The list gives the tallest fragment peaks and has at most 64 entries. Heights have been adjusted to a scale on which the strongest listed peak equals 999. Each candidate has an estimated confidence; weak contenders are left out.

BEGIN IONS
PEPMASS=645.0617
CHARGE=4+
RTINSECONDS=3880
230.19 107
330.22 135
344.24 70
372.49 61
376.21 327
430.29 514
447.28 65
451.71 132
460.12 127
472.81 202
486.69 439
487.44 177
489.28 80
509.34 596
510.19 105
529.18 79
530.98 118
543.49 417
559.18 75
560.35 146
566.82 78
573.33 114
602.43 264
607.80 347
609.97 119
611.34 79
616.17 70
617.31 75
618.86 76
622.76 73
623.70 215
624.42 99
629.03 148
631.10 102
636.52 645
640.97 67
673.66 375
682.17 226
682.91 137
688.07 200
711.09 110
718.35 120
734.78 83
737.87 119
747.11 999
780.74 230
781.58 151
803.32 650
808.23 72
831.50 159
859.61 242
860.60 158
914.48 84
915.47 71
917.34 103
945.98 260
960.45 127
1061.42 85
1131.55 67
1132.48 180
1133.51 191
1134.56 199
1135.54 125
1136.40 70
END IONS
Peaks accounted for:
- 376.21: y1
- 447.28: y2
- 560.35: y3
- 451.71: y6(2+)
- 509.34: y7(2+)
- 1132.48: y8
- 566.82: y8(2+)
- 602.43: y9(2+)
- 682.17: y10(2+)
- 747.11: y11(2+)
- 803.32: y12(2+)
- 917.34: y14(2+)
- 945.98: y15(2+)
- 631.10: y15(3+)
- 344.24: b3(2+)
- 372.49: b4(2+)
- 430.29: b5(2+)
- 486.69: b6(2+)
- 543.49: b7(2+)
- 607.80: b8(2+)
- 688.07: b9(2+)
- 780.74: b11(2+)
- 611.34: b13(3+)
- 711.09: b16(3+)
- 734.78: b17(3+)
- 673.66: b15(3+) or y10-H2O(2+)
Leading candidate: (+229.16)-C(+57.02)C(+57.02)HGDLLEC(+57.02)ADDRADLAK(+229.16) (prob. 99%)
Mods: a TMT 6/10/11-plex tag on the N-terminus, carbamidomethylation on C1, carbamidomethylation on C2, carbamidomethylation on C9 and a TMT 6/10/11-plex tag on K18
Chemical formula: C99[13C]8H175N29[15N]2O36S3
Error: -0.4 ppm
Share of listed intensity explained: 58%
Bond coverage: 14 of 17
Cleavage: one end was not made by the enzyme
Residues the ladder does not order: C1-H3, A14-D15

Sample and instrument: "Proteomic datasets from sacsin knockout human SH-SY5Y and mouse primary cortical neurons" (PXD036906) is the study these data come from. The biological material was derived from Mus musculus. The study asks how loss of sacsin, the protein mutated in the inherited cerebellar ataxia ARSACS, causes cellular deficits. Sacsin knockout and wild type human SH-SY5Y cells and mouse primary cortical neurons were profiled by proteome, phosphoproteome, kinome and surfaceome analyses. The single run here is a TMT-multiplexed primary neuron proteome search result that combines both genotypes. Protease: trypsin. Method used for fragmentation: CID. Low-resolution MS/MS; allow 0.5 m/z on fragment masses.